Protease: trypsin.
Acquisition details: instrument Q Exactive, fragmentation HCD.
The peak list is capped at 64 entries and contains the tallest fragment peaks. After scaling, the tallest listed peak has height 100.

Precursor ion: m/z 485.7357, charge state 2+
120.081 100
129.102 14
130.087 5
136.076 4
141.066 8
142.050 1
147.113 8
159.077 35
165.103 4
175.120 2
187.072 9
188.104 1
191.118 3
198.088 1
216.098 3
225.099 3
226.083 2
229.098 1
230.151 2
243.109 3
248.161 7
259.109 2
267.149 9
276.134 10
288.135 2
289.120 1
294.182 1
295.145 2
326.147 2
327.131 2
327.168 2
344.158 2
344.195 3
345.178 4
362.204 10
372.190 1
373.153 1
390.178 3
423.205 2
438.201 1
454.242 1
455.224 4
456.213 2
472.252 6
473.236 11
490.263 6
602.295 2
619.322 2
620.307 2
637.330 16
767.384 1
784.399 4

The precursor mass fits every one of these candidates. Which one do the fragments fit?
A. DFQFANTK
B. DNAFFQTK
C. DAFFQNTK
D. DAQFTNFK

Best fit: C

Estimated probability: 99%
Ions assigned: {"120.08": "Imm-F", "129.10": "y1-18", "130.09": "y1-17", "147.11": "y1", "159.08": "a2", "187.07": "b2", "188.10": "int NT-28", "198.09": "int NT-18", "216.10": "int NT", "230.15": "y2-18", "243.11": "int QN", "248.16": "y2", "267.15": "int FF-28", "276.13": "int FQ", "295.15": "int FF", "326.15": "int QNT-18", "344.16": "int QNT", "344.20": "y3-18", "345.18": "y3-17", "362.20": "y3", "390.18": "int FQN", "423.21": "int FFQ", "472.25": "y4-18", "473.24": "y4-17", "490.26": "y4", "619.32": "y5-18", "620.31": "y5-17", "637.33": "y5", "784.40": "y6"}